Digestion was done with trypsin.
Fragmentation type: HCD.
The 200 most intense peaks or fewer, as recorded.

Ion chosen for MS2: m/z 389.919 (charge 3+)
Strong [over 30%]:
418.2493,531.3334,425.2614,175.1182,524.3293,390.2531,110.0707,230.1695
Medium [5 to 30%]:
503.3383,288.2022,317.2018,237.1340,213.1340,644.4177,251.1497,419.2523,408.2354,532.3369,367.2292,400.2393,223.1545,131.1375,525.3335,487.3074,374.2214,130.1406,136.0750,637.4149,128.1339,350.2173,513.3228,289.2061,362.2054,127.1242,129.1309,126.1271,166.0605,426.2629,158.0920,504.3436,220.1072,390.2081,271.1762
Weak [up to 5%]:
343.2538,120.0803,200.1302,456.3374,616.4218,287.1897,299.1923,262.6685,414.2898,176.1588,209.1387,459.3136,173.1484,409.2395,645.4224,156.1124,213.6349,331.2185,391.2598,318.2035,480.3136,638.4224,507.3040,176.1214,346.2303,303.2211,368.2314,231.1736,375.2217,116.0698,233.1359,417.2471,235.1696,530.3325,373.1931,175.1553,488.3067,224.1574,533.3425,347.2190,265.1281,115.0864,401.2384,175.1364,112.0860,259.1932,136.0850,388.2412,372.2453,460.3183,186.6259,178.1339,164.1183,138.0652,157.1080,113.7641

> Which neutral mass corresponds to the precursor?
From (m/z − 1.00728) × 3 we get 1166.735 Da.

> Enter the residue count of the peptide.
It contains 8 residues.

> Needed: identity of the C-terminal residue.
Arginine, symbol R.

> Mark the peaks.
175.1182 = y1 +R, 288.2022 = y2 +L, 425.2614 = y3 +H, 213.1340 = y3^2, 524.3293 = y4 +V, 262.6685 = y4^2, 637.4149 = y5 +I, 317.2018 = b1 +[+229.1629]-S, 418.2493 = b2 +T, 531.3334 = b3 +L, 644.4177 = b4 +I, 157.1080 = y1-18, 158.0920 = y1-17, 271.1762 = y2-17, 408.2354 = y3-17, 507.3040 = y4-17, 400.2393 = b2-18, 513.3228 = b3-18, 503.3383 = a3, 616.4218 = a4, 209.1387 = internal VH-28, 223.1545 = internal HL-28, 237.1340 = internal VH, 251.1497 = internal HL, 350.2173 = internal IVH, 110.0707 = immonium H, 112.0860 = immonium R-17, 230.1695 = tag ion, 126.1271 = reporter, 127.1242 = reporter, 128.1339 = reporter, 129.1309 = reporter, 130.1406 = reporter, 131.1375 = reporter, 176.1214 = y1 M+1, 213.6349 = y3^2 M+1, 224.1574 = internal HL-28 M+1, 231.1736 = tag ion M+1, 289.2061 = y2 M+1, 318.2035 = b1 M+1, 409.2395 = y3-17 M+1, 419.2523 = b2 M+1, 426.2629 = y3 M+1, 504.3436 = a3 M+1, 525.3335 = y4 M+1, 532.3369 = b3 M+1, 533.3425 = b3 M+2, 638.4224 = y5 M+1, 645.4224 = b4 M+1

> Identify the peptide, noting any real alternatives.
[+229.1629]-STLIVHLR - secure

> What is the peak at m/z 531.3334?
Ion: b3. m/z: 531.3334. Corresponds to the first 3 residues (STL), charge 1+.